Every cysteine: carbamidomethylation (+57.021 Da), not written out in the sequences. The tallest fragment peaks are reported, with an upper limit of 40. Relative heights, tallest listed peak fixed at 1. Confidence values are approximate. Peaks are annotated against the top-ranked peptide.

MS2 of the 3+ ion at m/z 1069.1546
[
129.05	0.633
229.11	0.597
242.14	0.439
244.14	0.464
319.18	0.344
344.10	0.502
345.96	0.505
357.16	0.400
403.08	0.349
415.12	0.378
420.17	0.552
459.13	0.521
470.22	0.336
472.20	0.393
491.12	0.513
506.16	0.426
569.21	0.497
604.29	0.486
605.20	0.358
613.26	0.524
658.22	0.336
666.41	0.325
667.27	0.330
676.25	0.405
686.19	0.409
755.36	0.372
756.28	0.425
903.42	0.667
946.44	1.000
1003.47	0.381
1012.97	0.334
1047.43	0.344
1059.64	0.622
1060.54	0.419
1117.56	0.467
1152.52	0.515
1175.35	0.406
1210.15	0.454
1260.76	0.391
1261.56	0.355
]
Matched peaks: {"319.18": "y3 +GDK", "420.17": "y4 +T", "491.12": "y5 +A", "604.29": "y6 +L", "903.42": "y9 +GEL", "946.44": "y17 2+", "1003.47": "y18 2+ +I", "1059.64": "y19 2+ +I", "1152.52": "y21 2+ +AD", "1210.15": "y22 2+ +D", "1260.76": "y23 2+ +T", "129.05": "b2 +GA", "242.14": "b3 +L", "357.16": "b4 +D", "472.20": "b5 +D", "686.19": "b7 +DV", "569.21": "b6-H2O"}
Possible sequences:
1. GALDDDVTDADIISCVEFNHDGELLATGDK (99%)
Theoretical neutral mass: 3204.4405 Da; Bonds covered: 15 of 29; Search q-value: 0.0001; Measured neutral mass: 3204.442 Da

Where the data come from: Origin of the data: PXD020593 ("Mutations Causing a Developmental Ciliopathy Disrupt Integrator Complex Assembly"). Species listed for the study: Drosophila melanogaster and Homo sapiens. The sample: strain: S2. The digest was prepared with trypsin. Acquisition instrument: Orbitrap Fusion. Low-resolution MS/MS; allow 0.5 m/z on fragment masses.